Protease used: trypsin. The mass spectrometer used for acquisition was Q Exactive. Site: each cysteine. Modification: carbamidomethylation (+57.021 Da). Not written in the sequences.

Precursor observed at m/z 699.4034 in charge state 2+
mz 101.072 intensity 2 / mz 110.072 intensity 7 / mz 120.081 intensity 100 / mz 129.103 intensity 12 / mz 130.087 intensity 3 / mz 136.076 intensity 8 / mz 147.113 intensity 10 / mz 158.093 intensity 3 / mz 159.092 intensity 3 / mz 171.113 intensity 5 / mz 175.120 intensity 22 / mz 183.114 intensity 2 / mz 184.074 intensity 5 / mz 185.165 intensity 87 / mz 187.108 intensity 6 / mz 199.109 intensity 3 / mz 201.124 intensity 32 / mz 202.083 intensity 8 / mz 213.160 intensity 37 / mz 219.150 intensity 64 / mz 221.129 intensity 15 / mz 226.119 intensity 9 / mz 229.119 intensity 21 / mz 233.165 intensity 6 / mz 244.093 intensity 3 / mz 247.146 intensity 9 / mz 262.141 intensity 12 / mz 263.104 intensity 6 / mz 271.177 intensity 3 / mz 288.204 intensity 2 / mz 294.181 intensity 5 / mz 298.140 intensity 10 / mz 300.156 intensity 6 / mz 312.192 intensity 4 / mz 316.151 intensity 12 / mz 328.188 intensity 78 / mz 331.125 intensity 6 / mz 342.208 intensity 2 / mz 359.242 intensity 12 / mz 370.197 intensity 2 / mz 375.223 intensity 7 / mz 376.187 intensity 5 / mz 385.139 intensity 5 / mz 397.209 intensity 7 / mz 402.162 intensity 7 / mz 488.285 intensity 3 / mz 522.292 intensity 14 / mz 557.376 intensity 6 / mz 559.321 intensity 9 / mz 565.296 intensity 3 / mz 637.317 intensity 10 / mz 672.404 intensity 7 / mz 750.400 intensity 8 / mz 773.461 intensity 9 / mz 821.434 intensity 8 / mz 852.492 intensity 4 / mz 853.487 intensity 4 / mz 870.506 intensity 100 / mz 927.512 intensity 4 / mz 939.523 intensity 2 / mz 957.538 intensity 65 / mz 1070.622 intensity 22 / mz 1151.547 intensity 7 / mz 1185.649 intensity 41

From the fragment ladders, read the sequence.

Precursor neutral mass is 1396.792 Da (m/z 699.4034, charge state 2+).

We read the y series from the C-terminus, starting from water plus a proton (19.018):
y1 175.120: +156.102 = R
y2 288.204: +113.084 = L/I
y3 359.242: +71.038 = A
y4 488.285: +129.043 = E
y5 559.321: +71.036 = A
y6 672.404: +113.083 = L/I
y7 773.461: +101.057 = T
y8 870.506: +97.045 = P
y9 957.538: +87.032 = S
y10 1070.622: +113.084 = L/I
y11 1185.649: +115.027 = D
From the last y ion to the intact peptide (MH+): 212.15 = maybe L/I + V; order not shown

b ladder (N-terminus first), start = proton (1.007):
b2 213.160: +212.153 = maybe L/I + V; order not shown
b3 328.188: +115.028 = D

These singly charged ions give only part of the sequence: {212.153}DLSPTLAEALR. L = Leu or Ile.

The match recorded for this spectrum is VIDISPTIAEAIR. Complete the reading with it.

212.153: VI, 212.152 by calculation
The peptide's calculated mass is 1396.793 Da.

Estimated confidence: near certain
Peak labels: 870.506 = y8, 185.165 = a2, 328.188 = b3, 957.538 = y9, 1185.649 = y11, 213.160 = b2, 201.124 = internal IS, 1070.622 = y10, 175.120 = y1, 229.119 = internal ID, 359.242 = y3, 316.151 = internal DIS, 298.140 = internal DIS-H2O, 559.321 = y5, 773.461 = y7, 672.404 = y6, 171.113 = internal PT-CO, 294.181 = internal PTI-H2O, 853.487 = y8-NH3, 312.192 = internal PTI, 852.492 = y8-H2O, 488.285 = y4, 271.177 = y2-NH3, 199.109 = internal PT, 158.093 = y1-NH3, 288.204 = y2, 183.114 = internal IS-H2O, 939.523 = y9-H2O